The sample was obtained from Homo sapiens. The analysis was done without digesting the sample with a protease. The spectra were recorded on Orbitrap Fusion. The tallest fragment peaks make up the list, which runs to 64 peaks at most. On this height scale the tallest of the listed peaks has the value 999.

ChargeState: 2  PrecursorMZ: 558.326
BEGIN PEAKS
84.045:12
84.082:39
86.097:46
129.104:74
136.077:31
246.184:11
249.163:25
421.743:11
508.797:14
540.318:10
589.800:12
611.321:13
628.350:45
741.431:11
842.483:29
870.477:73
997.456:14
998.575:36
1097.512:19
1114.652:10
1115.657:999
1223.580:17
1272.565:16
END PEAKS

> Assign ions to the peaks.
| m/z | ion |
|---|---|
| 246.184 | y2 |
| 628.350 | b5 |
| 741.431 | b6 |
| 870.477 | b7 |
| 998.575 | b8 |
| 611.321 | b5-NH3 |
| 842.483 | a7 |
| 1115.657 | precursor |
| 84.045 | E-H2O immonium |
| 84.082 | K-NH3 immonium |
| 86.097 | L/I immonium |

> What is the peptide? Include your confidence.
{"RLKDDLEKV": "probable, 85%", "RVKEDLEKV": "outside chance, 10%"}
More than one peptide fits the precursor and some of the fragments.

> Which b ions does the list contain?
b5, b6, b7 and b8.